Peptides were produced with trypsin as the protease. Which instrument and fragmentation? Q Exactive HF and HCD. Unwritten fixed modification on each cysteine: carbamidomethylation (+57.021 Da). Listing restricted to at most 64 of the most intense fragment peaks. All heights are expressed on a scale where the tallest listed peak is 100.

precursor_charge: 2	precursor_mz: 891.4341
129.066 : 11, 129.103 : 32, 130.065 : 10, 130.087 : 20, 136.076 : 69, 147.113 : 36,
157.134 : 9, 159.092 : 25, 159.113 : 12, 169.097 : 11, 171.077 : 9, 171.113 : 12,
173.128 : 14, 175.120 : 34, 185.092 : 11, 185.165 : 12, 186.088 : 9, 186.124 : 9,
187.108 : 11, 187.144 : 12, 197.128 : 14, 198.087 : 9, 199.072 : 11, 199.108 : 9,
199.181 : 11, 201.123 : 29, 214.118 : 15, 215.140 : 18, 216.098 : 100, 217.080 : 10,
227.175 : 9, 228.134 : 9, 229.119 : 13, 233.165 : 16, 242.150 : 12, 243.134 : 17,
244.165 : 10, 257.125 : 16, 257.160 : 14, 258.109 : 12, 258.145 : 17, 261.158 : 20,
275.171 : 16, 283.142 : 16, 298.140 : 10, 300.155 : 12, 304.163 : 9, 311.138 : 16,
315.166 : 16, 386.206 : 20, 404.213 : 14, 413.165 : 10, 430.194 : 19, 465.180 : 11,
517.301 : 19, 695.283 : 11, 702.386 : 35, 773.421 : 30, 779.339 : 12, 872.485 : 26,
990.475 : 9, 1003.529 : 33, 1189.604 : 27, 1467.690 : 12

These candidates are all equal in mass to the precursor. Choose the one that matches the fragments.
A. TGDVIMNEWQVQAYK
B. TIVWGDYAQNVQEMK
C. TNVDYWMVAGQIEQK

Answer: C
Counting the matched b and y ions gives 1 for A, 2 for B and 14 for C.

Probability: 0.99
Fragment ions: {"129.066": "int AG", "129.103": "y1-H2O", "130.087": "y1-NH3", "136.076": "immonium Y", "147.113": "y1", "159.092": "immonium W", "171.113": "int VA", "186.088": "int GQ", "186.124": "int NV-CO", "198.087": "b2-H2O", "199.072": "b2-NH3", "214.118": "int NV", "215.140": "int IE-CO", "216.098": "b2", "228.134": "int VAG", "242.150": "int QI", "243.134": "int IE", "257.125": "int AGQ", "257.160": "y2-H2O", "258.109": "int EQ", "258.145": "y2-NH3", "275.171": "y2", "298.140": "b3-NH3", "315.166": "b3", "386.206": "y3-H2O", "404.213": "y3", "413.165": "b4-NH3", "430.194": "b4", "465.180": "int DYW", "517.301": "y4", "702.386": "y6", "773.421": "y7", "779.339": "b6", "872.485": "y8", "1003.529": "y9", "1189.604": "y10", "1467.690": "y12"}